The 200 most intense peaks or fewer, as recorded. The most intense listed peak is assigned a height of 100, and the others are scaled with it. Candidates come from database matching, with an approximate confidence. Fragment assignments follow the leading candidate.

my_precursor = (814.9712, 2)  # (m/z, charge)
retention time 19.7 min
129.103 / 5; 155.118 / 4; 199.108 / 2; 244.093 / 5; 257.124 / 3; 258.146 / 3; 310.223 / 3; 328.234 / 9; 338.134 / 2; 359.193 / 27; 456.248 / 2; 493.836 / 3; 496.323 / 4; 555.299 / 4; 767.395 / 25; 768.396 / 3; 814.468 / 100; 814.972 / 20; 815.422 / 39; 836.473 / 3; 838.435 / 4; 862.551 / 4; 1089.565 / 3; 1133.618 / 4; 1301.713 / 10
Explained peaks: {"767.395": "y7", "838.435": "y8", "1133.618": "y11", "1301.713": "y13", "328.234": "b3", "496.323": "b5", "862.551": "b9", "129.103": "y1-H2O", "258.146": "y2-H2O", "310.223": "b3-H2O", "814.972": "precursor 2+", "768.396": "y7 M+1"}
Peptide: KKAPAPVVAPPPAEEK
Certainty: 0.90
Mods: none | Molecular formula: C75H125N19O21 | Monoisotopic mass: 1627.9297 Da | Precursor error: -1.2 ppm | Share of listed intensity explained: 32% | Bond coverage: 4 of 15 | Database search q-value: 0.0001 | Neutral mass: 1627.928 Da | Residues the ladder does not order: K1-A3, P4-A5, P6-V8, P10-K16

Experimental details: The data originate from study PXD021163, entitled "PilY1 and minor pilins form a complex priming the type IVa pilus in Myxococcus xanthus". The sample is from Myxococcus xanthus DK 1622. Recorded for this sample: strain: DK1622 derivative. enzyme=trypsin. Instrument for these spectra: Q Exactive.